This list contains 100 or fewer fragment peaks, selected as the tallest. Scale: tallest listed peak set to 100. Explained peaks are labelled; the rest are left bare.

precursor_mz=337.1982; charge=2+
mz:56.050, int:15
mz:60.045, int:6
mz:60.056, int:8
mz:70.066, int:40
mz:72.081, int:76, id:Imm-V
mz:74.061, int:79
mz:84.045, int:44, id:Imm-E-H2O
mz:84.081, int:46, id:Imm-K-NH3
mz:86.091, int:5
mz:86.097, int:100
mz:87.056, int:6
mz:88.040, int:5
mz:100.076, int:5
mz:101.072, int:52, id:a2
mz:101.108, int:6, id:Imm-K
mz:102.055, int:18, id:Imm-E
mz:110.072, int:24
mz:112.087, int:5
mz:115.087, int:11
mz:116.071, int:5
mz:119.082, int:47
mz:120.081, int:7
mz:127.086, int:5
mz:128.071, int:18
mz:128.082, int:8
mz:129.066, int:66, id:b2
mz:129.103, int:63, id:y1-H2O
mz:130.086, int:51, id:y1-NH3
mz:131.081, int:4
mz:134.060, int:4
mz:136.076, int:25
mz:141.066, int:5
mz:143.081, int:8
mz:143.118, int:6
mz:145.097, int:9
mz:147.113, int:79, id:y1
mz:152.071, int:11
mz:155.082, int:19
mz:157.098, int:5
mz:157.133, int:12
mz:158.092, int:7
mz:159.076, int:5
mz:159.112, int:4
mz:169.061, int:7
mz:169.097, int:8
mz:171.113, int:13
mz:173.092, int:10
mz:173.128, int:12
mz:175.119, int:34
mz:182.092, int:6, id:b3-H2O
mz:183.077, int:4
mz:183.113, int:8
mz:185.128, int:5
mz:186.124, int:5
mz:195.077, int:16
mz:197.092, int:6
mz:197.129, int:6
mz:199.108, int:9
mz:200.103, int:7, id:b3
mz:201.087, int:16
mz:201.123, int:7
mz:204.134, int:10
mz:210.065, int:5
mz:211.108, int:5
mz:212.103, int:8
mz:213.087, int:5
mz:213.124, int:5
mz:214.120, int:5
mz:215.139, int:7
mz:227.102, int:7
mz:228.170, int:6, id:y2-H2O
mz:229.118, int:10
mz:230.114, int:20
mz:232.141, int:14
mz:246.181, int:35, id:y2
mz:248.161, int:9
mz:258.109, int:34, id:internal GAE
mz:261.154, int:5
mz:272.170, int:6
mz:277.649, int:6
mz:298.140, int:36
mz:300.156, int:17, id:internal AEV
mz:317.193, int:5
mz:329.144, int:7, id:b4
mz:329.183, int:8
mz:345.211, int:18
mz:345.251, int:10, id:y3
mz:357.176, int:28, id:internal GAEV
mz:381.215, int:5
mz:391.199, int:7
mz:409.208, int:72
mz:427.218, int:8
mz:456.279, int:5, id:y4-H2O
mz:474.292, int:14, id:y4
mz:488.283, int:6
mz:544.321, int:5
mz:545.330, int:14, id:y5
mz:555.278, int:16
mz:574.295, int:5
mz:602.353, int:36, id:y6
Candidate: AGAEVVK - firm
PTMs: none; Molecular formula: C29H52N8O10; Calculated monoisotopic mass: 672.3806 Da; Measured neutral mass: 672.382 Da; Stretches of unproven order: none

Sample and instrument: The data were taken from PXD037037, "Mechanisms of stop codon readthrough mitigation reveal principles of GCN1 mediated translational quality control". The study covers Caenorhabditis elegans and Homo sapiens. Digested with trypsin. Fragmentation by HCD; spectra measured on Q Exactive HF.